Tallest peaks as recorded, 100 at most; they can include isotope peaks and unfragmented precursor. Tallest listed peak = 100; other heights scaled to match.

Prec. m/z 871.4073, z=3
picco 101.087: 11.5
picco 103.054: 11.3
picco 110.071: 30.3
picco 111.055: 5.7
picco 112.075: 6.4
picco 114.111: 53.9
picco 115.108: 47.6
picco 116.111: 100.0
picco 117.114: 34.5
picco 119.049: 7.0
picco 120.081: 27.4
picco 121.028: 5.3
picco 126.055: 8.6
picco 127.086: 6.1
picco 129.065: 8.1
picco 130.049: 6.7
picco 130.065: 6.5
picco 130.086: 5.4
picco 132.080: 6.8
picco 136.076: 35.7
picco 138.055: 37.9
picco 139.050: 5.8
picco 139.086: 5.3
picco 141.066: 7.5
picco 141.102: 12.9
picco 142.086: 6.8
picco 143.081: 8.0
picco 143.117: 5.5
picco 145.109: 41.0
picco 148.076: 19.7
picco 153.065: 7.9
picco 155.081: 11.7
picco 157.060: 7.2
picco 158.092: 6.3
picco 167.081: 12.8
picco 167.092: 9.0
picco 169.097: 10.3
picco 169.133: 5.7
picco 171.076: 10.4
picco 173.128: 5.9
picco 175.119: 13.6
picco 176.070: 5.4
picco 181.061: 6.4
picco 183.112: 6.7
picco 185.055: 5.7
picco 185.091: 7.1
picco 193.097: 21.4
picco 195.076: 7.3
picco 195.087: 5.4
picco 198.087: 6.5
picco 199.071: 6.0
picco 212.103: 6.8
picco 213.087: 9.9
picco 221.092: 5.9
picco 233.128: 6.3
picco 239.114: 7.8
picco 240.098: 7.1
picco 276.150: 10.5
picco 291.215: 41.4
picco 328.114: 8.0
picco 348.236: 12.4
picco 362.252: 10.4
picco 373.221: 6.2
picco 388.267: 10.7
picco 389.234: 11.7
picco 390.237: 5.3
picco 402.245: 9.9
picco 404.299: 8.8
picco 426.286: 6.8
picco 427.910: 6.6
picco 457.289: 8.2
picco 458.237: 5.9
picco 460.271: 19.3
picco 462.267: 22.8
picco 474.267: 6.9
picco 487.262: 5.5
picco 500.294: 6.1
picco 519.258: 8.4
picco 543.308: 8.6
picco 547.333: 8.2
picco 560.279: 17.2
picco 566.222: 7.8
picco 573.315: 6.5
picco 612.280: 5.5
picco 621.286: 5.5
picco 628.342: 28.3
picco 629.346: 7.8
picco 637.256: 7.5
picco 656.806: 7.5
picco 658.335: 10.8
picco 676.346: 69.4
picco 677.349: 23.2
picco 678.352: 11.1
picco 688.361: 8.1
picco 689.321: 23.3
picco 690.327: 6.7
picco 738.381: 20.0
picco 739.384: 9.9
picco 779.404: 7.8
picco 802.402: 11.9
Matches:
* (itraq4)-MIATDPDDTHAYNVADFESLSR [very likely]
Mods: an iTRAQ 4-plex tag on the N-terminus
Elemental formula: C109[13C]3H170N29[15N]O40S
Mass error: +0.7 ppm
Backbone bonds with an ion: 9 of 21
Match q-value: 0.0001
Protein match: Collagen alpha-1(XII) chain (COL12A1, Q99715)
Location: 1345-1366
Organism: Homo sapiens
Precursor neutral mass: 2611.200 Da
Annotation: 175.119 (y1), 462.267 (y4), 738.381 (y6), 276.150 (b1), 389.234 (b2), 460.271 (b3), 676.346 (b5), 621.286 (b10 2+), 656.806 (b11 2+), 158.092 (y1-NH3), 560.279 (y10-H2O 2+), 543.308 (b4-H2O), 658.335 (b5-H2O), 612.280 (b10-H2O 2+), 328.114 (internal-DPD), 566.222 (internal-PDDTH), 637.256 (internal-PDDTHA), 110.071 (imm. H), 120.081 (imm. F), 136.076 (imm. Y), 145.109 (intact tag), 114.111 (reporter), 115.108 (reporter), 116.111 (reporter), 117.114 (reporter), 390.237 (b2 iso1), 677.349 (b5 iso1), 678.352 (b5 iso2), 739.384 (y6 iso1)

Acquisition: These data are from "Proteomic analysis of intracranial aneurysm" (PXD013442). Sample organism: Homo sapiens. Experimental condition: material: brain vessel tissue; groups in itraq mix: control and three intracranial aneurysm subgroups (pooled). The protease used was trypsin. The spectra come from LTQ Orbitrap, and fragmentation was by HCD.